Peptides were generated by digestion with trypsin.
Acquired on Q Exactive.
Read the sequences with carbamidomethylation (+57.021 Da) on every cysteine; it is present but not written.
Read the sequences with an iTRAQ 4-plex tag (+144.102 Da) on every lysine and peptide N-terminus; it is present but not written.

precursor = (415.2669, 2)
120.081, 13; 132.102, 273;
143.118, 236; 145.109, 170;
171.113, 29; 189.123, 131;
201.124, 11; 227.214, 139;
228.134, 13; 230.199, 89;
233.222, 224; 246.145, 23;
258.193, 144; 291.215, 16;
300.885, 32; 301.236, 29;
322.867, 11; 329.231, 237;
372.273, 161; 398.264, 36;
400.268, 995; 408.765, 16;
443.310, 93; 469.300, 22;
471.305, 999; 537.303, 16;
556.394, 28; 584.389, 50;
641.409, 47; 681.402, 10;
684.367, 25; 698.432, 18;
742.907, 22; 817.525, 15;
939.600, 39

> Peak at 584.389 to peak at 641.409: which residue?
Difference 57.020, in line with glycine (G) (residue mass 57.021).

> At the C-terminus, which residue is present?
Leucine or isoleucine (L/I).

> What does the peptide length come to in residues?
Residue count: 8.

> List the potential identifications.
IAAAIGGI [almost certain, 99%]

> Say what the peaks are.
132.102 (y1) | 189.123 (y2) | 246.145 (y3) | 258.193 (b1) | 329.231 (b2) | 400.268 (b3) | 471.305 (b4) | 584.389 (b5) | 641.409 (b6) | 698.432 (b7) | 171.113 (y2-18) | 228.134 (y3-18) | 230.199 (a1) | 301.236 (a2) | 372.273 (a3) | 443.310 (a4) | 556.394 (a5) | 145.109 (intact tag)